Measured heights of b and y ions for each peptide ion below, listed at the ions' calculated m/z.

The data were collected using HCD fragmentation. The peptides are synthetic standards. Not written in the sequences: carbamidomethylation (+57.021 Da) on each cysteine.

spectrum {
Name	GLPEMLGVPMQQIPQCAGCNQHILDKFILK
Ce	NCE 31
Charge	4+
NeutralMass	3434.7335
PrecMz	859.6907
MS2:
{1816.920, 1%} y15
{1585.852, 3%} y13
{1368.800, 2%} y11
{1320.166, 2%} y22++
{1281.633, 5%} b12
{1153.574, 2%} b11
{1142.090, 1%} y19++
{1078.061, 7%} y18++
{1021.519, 100%} y17++
{989.639, 5%} y8
{972.993, 4%} y16++
{908.964, 15%} y15++
{880.447, 6%} y22+++
{876.555, 9%} y7
{828.948, 6%} y14++
{797.423, 16%} b8
{793.430, 5%} y13++
{763.471, 5%} y6
{698.354, 6%} b7
{681.349, 20%} y17+++
{648.444, 14%} y5
{641.333, 12%} b6
{528.249, 17%} b5
{520.349, 8%} y4
{397.208, 4%} b4
{373.281, 6%} y3
{268.166, 2%} b3
{260.197, 11%} y2
{171.113, 3%} b2
{147.113, 7%} y1
}

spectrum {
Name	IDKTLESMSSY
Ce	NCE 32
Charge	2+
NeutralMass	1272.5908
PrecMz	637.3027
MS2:
{1160.514, 6%} y10
{1092.524, 4%} b10
{1045.487, 8%} y9
{1005.492, 8%} b9
{918.460, 12%} b8
{816.344, 2%} y7
{787.420, 22%} b7
{703.260, 1%} y6
{700.388, 18%} b6
{574.218, 2%} y5
{571.345, 10%} b5
{503.250, 1%} b9++
{487.186, 3%} y4
{458.261, 12%} b4
{394.213, 2%} b7++
{357.213, 8%} b3
{356.145, 14%} y3
{269.113, 80%} y2
{229.118, 10%} b2
{182.081, 100%} y1
}

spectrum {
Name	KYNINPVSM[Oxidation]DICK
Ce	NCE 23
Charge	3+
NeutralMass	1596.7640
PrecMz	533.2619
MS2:
{965.443, 34%} y8
{868.390, 20%} y7
{829.457, 19%} b7
{769.322, 93%} y6
{730.388, 13%} b6
{726.336, 6%} b12++
{682.290, 10%} y5
{633.336, 100%} b5
{535.254, 10%} y4
{483.225, 83%} y8++
{458.748, 3%} b8++
{420.228, 3%} y3
{415.232, 7%} b7++
{406.208, 5%} b3
{385.165, 25%} y6++
{365.698, 43%} b6++
{317.171, 5%} b5++
{307.143, 6%} y2
{147.113, 7%} y1
{136.074, 7%} imm. Y
}

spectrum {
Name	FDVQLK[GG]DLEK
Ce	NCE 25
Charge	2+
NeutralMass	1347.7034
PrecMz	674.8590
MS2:
{1202.605, 10%} b9
{1201.642, 7%} y9
{1086.615, 21%} y8
{1073.563, 5%} b8
{987.547, 51%} y7
{960.479, 5%} b7
{859.488, 74%} y6
{845.452, 11%} b6
{746.404, 74%} y5
{603.314, 22%} b5
{601.325, 20%} y9++
{543.811, 100%} y8++
{504.266, 38%} y4
{494.277, 14%} y7++
{490.230, 31%} b4
{430.248, 1%} y6++
{389.239, 16%} y3
{362.171, 33%} b3
{276.155, 15%} y2
{263.103, 66%} b2
{147.113, 21%} y1
}

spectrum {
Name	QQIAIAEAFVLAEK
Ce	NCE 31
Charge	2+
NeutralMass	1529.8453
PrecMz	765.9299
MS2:
{1274.735, 29%} y12
{1161.651, 51%} y11
{1090.614, 39%} y10
{977.530, 100%} y9
{906.493, 36%} y8
{777.451, 22%} y7
{706.413, 15%} y6
{625.367, 3%} b6
{559.345, 17%} y5
{554.330, 3%} b5
{460.277, 35%} y4
{441.246, 13%} b4
{370.208, 22%} b3
{347.193, 25%} y3
{276.155, 17%} y2
{257.124, 61%} b2
{147.113, 22%} y1
}

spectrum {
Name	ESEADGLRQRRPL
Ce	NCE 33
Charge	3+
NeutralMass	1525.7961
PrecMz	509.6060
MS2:
{699.384, 50%} y12++
{655.868, 33%} y11++
{649.832, 6%} b11++
{591.347, 59%} y10++
{555.828, 24%} y9++
{498.315, 100%} y8++
{413.262, 6%} y6++
{385.256, 7%} y3
{346.124, 13%} b3
{229.155, 11%} y2
{217.082, 24%} b2
{132.102, 4%} y1
}

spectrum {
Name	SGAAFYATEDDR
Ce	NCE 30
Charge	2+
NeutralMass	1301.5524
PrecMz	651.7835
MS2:
{1158.506, 2%} y10
{1087.469, 18%} y9
{1016.432, 57%} y8
{869.364, 100%} y7
{706.300, 71%} y6
{635.263, 36%} y5
{597.267, 3%} b6
{534.215, 9%} y4
{434.203, 16%} b5
{405.173, 17%} y3
{290.146, 42%} y2
{287.135, 40%} b4
{216.098, 75%} b3
{175.119, 22%} y1
{145.061, 19%} b2
}

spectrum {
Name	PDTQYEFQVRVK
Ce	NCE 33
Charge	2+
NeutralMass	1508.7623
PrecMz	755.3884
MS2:
{1412.717, 26%} y11
{1297.690, 24%} y10
{1196.642, 25%} y9
{1068.584, 100%} y8
{905.520, 64%} y7
{776.478, 57%} y6
{734.299, 5%} b6
{706.862, 11%} y11++
{682.336, 5%} b11++
{649.349, 18%} y10++
{632.801, 7%} b10++
{629.409, 23%} y5
{605.257, 7%} b5
{501.351, 19%} y4
{442.193, 26%} b4
{402.282, 21%} y3
{314.135, 38%} b3
{246.181, 7%} y2
{213.087, 66%} b2
{147.113, 17%} y1
}

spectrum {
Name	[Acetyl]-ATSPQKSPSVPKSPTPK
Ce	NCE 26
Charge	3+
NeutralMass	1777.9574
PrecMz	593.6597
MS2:
{1124.631, 2%} y11
{1037.599, 4%} y10
{1025.526, 17%} b10
{940.546, 3%} y9
{926.458, 23%} b9
{853.514, 2%} y8
{833.462, 2%} y16++
{782.938, 10%} y15++
{768.407, 11%} b15++
{754.446, 85%} y7
{742.373, 15%} b7
{739.422, 51%} y14++
{690.896, 1%} y13++
{669.357, 2%} b13++
{657.393, 7%} y6
{655.341, 3%} b6
{626.867, 3%} y12++
{562.819, 5%} y11++
{561.793, 2%} b11++
{529.298, 15%} y5
{519.303, 5%} y10++
{463.733, 5%} b9++
{442.266, 3%} y4
{427.261, 5%} y8++
{420.217, 2%} b8++
{377.727, 100%} y7++
{371.690, 3%} b7++
{328.174, 2%} b6++
{302.135, 8%} b3
{244.166, 27%} y2
{215.103, 10%} b2
{147.113, 4%} y1
}

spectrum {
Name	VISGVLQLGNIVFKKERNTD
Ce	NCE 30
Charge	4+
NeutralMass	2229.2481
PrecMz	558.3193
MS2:
{1136.606, 4%} y9
{1037.537, 6%} y8
{1009.555, 2%} y18++
{966.039, 4%} y17++
{937.528, 2%} y16++
{890.469, 5%} y7
{887.994, 33%} y15++
{831.452, 39%} y14++
{767.423, 84%} y13++
{762.374, 8%} y6
{710.881, 100%} y12++
{697.424, 9%} b7
{682.370, 14%} y11++
{673.372, 10%} y18+++
{644.362, 4%} y17+++
{634.279, 5%} y5
{625.349, 8%} y10++
{592.332, 5%} y15+++
{569.366, 6%} b6
{568.807, 13%} y9++
{554.637, 2%} y14+++
{519.272, 6%} y8++
{511.951, 4%} y13+++
{505.237, 3%} y4
{474.256, 1%} y12+++
{456.282, 25%} b5
{357.213, 20%} b4
{300.192, 1%} b3
{213.160, 22%} b2
{134.045, 5%} y1
}

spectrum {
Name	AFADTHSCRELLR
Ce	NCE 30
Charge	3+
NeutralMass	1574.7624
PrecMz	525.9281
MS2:
{752.870, 13%} y12++
{679.336, 100%} y11++
{643.817, 30%} y10++
{586.304, 34%} y9++
{535.780, 8%} y8++
{467.250, 5%} y7++
{219.113, 14%} b2
{175.119, 7%} y1
}